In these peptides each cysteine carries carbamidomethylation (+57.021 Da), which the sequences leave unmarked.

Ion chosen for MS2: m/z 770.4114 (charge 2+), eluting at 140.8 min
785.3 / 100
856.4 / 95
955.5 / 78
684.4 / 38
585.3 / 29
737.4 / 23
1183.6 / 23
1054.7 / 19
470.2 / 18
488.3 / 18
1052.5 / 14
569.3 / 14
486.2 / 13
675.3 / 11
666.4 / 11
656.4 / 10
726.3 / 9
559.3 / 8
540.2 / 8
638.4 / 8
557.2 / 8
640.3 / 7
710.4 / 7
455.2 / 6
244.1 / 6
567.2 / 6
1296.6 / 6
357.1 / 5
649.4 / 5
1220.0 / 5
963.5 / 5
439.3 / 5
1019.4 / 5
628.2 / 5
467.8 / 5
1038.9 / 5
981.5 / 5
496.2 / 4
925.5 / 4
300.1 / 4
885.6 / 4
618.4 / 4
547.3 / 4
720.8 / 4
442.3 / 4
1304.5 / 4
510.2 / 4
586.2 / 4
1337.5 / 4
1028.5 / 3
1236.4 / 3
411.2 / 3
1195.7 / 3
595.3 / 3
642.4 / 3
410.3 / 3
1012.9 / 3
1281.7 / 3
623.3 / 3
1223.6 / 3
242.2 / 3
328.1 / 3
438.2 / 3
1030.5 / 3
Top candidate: DAGLEVVAPEAPFPK (confident, 99%)
PTMs: none; Elemental formula: C71H110N16O22; Mass error: +6.6 ppm; Explained intensity: 72%; Cleavages seen: 8 of 14; Observed mass: 1538.808 Da
Peak identities:
785.3 / 100 (y7)
856.4 / 95 (y8)
955.5 / 78 (y9)
684.4 / 38 (b7)
585.3 / 29 (b6)
737.4 / 23 (b8-H2O)
1183.6 / 23 (y11)
1054.7 / 19 (y10)
470.2 / 18 (y4-H2O)
488.3 / 18 (y4)
1052.5 / 14 (b11)
569.3 / 14 (?)
486.2 / 13 (b5)
675.3 / 11 (?)
666.4 / 11 (b7-H2O)
656.4 / 10 (a7)
726.3 / 9 (?)
559.3 / 8 (y5)
540.2 / 8 (?)
638.4 / 8 (?)
557.2 / 8 (a6)
640.3 / 7 (?)
710.4 / 7 (?)
455.2 / 6 (?)
244.1 / 6 (?)
567.2 / 6 (b6-H2O)
1296.6 / 6 (b13)
357.1 / 5 (b4)
649.4 / 5 (?)
1220.0 / 5 (?)
963.5 / 5 (b10-H2O)
439.3 / 5 (?)
1019.4 / 5 (?)
628.2 / 5 (?)
467.8 / 5 (?)
1038.9 / 5 (?)
981.5 / 5 (b10)
496.2 / 4 (?)
925.5 / 4 (?)
300.1 / 4 (?)
885.6 / 4 (?)
618.4 / 4 (?)
547.3 / 4 (?)
720.8 / 4 (?)
442.3 / 4 (?)
1304.5 / 4 (?)
510.2 / 4 (?)
586.2 / 4 (b6 isotope)
1337.5 / 4 (?)
1028.5 / 3 (?)
1236.4 / 3 (?)
411.2 / 3 (?)
1195.7 / 3 (?)
595.3 / 3 (?)
642.4 / 3 (?)
410.3 / 3 (?)
1012.9 / 3 (?)
1281.7 / 3 (?)
623.3 / 3 (?)
1223.6 / 3 (?)
242.2 / 3 (?)
328.1 / 3 (?)
438.2 / 3 (?)
1030.5 / 3 (?)

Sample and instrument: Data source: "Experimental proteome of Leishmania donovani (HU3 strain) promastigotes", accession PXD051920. Species of origin: Leishmania donovani. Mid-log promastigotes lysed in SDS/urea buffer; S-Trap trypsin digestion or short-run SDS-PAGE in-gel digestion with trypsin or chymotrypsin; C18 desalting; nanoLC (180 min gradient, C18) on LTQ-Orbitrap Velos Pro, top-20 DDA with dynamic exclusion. The sample: strain: HU3; material: promastigote cells; time: mid-logarithmic growth phase; medium: RPMI with 10% fetal bovine serum and hemin. Digestion enzyme: trypsin. Analysis was carried out on LTQ Orbitrap Velos. Fragments were measured at unit resolution, so match them within 0.5 m/z.